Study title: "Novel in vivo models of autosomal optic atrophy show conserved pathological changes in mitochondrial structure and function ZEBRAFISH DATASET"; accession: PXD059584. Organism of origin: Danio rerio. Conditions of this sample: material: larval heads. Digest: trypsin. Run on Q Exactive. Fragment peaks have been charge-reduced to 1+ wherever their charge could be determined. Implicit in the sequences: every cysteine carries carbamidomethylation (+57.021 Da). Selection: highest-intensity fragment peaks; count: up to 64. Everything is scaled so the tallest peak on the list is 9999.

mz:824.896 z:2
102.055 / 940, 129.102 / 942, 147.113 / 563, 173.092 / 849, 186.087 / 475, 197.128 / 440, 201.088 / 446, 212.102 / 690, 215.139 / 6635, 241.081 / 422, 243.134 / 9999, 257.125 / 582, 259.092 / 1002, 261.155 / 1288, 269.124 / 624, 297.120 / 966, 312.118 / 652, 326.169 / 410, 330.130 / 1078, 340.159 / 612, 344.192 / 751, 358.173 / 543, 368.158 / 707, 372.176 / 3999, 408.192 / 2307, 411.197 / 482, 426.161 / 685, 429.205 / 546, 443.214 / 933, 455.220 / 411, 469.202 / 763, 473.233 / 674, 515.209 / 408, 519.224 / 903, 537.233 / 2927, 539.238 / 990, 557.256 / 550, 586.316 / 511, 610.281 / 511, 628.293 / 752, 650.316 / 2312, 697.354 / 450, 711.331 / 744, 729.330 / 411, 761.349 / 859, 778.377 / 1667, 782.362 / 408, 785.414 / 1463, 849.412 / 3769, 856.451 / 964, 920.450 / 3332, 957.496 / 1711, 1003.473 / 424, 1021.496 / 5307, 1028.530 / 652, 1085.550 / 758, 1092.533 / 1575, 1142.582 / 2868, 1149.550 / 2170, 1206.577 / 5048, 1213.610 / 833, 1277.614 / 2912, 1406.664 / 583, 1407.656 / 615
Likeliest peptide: LEEAGGATAAQIEM[+15.9949]NK 0.99
PTMs: oxidation on M14 | Theoretical neutral mass: 1647.7774 Da | Intensity explained: 88% | Bond coverage: 14 of 15 | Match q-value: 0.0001 | Measured neutral mass: 1647.777 Da | Residues whose order the peaks leave open: L1-E2
Explained peaks: 147.113 (y1), 261.155 (y2), 408.192 (y3), 537.233 (y4), 650.316 (y5), 778.377 (y6), 849.412 (y7), 920.450 (y8), 1021.496 (y9), 1092.533 (y10), 1149.550 (y11), 1206.577 (y12), 1277.614 (y13), 1406.664 (y14), 243.134 (b2), 372.176 (b3), 443.214 (b4), 557.256 (b6), 628.293 (b7), 129.102 (y1-H2O), 344.192 (y3-CH4SO), 473.233 (y4-CH4SO), 519.224 (y4-H2O), 586.316 (y5-CH4SO), 761.349 (y6-NH3), 785.414 (y7-CH4SO), 856.451 (y8-CH4SO), 957.496 (y9-CH4SO), 1028.530 (y10-CH4SO), 1085.550 (y11-CH4SO), 1142.582 (y12-CH4SO), 1213.610 (y13-CH4SO), 610.281 (b7-H2O), 711.331 (b8-H2O), 782.362 (b9-H2O), 215.139 (a2), 173.092 (internal AT), 186.087 (internal AGG), 201.088 (internal EA), 241.081 (internal EE-H2O), 257.125 (internal AGGA), 259.092 (internal EE), 312.118 (internal EEA-H2O), 330.130 (internal EEA), 102.055 (imm E), 1407.656 (y14 M+1)